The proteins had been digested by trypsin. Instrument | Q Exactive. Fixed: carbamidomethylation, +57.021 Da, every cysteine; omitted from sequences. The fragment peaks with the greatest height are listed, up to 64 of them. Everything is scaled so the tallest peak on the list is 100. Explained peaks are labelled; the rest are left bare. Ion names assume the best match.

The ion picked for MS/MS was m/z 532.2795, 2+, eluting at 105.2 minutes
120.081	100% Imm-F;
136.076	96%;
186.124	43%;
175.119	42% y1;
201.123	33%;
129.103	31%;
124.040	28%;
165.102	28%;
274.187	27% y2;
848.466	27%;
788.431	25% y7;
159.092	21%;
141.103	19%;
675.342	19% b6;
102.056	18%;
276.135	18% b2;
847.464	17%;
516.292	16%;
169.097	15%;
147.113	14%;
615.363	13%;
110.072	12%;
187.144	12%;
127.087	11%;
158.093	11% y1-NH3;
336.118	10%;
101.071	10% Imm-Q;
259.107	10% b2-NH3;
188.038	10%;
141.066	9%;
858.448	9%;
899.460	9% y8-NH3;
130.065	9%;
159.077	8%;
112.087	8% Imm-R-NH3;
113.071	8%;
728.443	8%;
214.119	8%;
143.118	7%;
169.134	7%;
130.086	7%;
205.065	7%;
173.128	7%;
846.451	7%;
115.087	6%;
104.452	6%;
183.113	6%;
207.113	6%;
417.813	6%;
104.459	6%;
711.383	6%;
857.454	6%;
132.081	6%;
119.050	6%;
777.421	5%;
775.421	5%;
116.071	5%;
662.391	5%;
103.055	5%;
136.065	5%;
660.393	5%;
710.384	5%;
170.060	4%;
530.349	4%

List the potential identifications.
FQLSAQDVR (fairly confident, 95%)

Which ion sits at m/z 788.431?
What appears at m/z 788.431 is y7, namely the last 7 residues (LSAQDVR), charge 1+.

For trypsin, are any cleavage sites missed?
No, none.

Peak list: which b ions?
b2 and b6.